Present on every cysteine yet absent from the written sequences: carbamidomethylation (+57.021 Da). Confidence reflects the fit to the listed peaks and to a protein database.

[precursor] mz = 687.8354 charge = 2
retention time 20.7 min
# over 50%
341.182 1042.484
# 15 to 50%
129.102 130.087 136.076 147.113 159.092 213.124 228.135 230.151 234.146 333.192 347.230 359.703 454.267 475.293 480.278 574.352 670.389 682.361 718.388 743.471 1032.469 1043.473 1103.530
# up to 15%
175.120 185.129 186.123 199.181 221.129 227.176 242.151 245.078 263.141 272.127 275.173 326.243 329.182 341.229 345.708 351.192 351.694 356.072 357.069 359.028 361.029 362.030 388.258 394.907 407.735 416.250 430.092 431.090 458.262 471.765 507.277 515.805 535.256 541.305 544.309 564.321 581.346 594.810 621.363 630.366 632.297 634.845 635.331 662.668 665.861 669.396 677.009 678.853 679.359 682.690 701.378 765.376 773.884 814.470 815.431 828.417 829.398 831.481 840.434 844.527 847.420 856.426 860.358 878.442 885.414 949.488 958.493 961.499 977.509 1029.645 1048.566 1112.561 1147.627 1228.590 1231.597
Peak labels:
ion	m/z
b10	1042.484
y1	147.113
y1-18	129.102
y2	333.192
W immonium	159.092
y1-17	130.087
y10^2	594.810
b11	1228.590
b8	840.434
y4	535.256
Call: GEARPLSESDWK - 90%
Mods: none | Chemical formula: C59H91N17O21 | Monoisotopic mass: 1373.6575 Da | Explained intensity: 19% | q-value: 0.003 | Measured neutral mass: 1373.656 Da | Stretches of unproven order: G1-E2, A3-E8, S9-D10

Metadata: Peptides were produced with trypsin as the protease. Which instrument and fragmentation? LTQ Orbitrap Elite and HCD.